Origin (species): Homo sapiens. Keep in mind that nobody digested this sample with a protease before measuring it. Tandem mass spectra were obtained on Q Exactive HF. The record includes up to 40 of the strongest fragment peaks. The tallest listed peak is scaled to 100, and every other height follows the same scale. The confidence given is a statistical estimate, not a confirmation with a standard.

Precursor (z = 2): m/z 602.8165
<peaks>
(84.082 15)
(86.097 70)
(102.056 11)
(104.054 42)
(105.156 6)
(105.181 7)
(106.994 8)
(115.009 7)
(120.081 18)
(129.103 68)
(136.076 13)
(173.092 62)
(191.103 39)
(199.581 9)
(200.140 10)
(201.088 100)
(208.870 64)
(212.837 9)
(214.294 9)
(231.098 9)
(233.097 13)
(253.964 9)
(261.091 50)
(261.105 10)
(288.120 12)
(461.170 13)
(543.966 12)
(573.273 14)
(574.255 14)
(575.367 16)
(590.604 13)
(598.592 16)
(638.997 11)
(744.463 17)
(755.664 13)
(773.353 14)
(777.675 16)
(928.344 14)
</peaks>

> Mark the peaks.
201.088  b2
86.097  Imm-L/I
173.092  a2
261.091  int(EM)
104.054  Imm-M
191.103  y2
744.463  y7
84.082  Imm-K-17
574.255  b5
773.353  b7
233.097  int(EM-28)
461.170  b4
102.056  Imm-E
200.140  int(AK)

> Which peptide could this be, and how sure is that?
AEMELQAKLTA
Confidence in the match: confident, 99%

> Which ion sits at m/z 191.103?
At m/z 191.103 the ion is y2, which denotes the last 2 residues (TA), charge 1+.